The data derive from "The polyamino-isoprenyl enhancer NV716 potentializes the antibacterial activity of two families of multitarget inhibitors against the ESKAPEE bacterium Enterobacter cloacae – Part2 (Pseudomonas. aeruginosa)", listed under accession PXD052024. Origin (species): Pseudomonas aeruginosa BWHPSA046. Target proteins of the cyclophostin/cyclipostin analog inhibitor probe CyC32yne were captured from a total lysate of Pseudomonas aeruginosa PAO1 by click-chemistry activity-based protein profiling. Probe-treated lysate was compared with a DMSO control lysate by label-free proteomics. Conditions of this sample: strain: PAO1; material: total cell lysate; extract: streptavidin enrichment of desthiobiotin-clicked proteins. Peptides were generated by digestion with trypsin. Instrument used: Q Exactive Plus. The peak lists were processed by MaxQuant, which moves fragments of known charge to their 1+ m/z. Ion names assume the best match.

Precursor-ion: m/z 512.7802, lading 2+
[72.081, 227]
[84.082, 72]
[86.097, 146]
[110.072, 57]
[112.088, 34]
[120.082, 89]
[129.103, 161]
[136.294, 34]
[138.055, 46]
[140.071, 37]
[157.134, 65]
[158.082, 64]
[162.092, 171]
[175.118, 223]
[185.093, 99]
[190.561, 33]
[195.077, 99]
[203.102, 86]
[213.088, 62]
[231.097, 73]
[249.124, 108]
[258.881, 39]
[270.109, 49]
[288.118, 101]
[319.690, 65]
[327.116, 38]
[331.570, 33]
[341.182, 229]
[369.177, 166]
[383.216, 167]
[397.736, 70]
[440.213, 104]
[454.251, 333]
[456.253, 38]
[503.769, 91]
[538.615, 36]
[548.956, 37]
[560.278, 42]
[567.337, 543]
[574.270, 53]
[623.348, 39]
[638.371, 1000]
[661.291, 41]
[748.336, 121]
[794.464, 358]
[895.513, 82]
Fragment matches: imm. V at 72.081, imm. L/I at 86.097, imm. H at 110.072, imm. R-NH3 at 112.088, y1 at 175.118, a2 at 203.102, b2-H2O at 213.088, b2 at 231.097, b3-H2O at 270.109, b3 at 288.118, y6 2+ at 319.690, b4-H2O at 369.177, y3 at 383.216, y8 2+ at 397.736, b5-H2O at 440.213, y4 at 454.251, prec-H2O 2+ at 503.769, y5 at 567.337, y6 at 638.371, y8 at 794.464, y9 at 895.513
Ranked matches:
  ETGVALAAHR	99%
Modifications: none | Precursor error: -0.3 ppm | Species: Pseudomonas aeruginosa | Precursor neutral mass: 1023.546 Da